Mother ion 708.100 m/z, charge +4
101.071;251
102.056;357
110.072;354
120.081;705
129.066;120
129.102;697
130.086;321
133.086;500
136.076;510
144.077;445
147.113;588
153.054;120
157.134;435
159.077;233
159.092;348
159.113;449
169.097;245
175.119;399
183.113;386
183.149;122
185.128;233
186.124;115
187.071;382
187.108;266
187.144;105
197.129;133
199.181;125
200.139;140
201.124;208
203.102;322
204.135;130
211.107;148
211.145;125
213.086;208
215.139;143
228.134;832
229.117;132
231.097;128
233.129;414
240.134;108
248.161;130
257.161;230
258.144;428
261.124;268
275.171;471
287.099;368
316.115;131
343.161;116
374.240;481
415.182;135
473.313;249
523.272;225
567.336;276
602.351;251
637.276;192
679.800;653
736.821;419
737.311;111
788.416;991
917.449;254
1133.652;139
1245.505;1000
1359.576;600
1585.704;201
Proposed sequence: INPYM[+15.9949]SNPC[+57.0215]HIELILTEGEEVVQK
Match confidence: 90%
Mods: oxidation on M5 and carbamidomethylation on C9
Intensity explained: 43%
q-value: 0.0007
Neutral mass: 2828.371 Da
Order not shown by the fragments: I1-N2, P3-E12, I14-T16, G18-E19
Peak identities: 101.071 imm(Q), 102.056 imm(E), 110.072 imm(H), 129.102 y_1-H2O, 130.086 y_1-NH3, 136.076 imm(Y), 147.113 y_1, 200.139 a_2, 211.107 b_2-NH3, 228.134 b_2, 257.161 y_2-H2O, 258.144 y_2-NH3, 275.171 y_2, 316.115 internal EGE, 374.240 y_3, 415.182 internal GEEV, 473.313 y_4, 602.351 y_5, 637.276 internal PC[+57.0215]HIE, 736.821 b_12++, 788.416 y_7, 917.449 y_8, 1585.704 b_13

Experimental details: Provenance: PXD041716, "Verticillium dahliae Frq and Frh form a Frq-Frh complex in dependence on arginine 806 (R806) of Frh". Species of origin: Verticillium dahliae JR2. The sample: strain: JR2; material: mycelium; medium: simulated xylem medium; time: 2 days; extract: GFP pull-down eluate. Protein cleavage by trypsin. Recorded on Q Exactive HF. These are deconvoluted peaks, so an ion of higher charge, the precursor included, can appear at its 1+ m/z.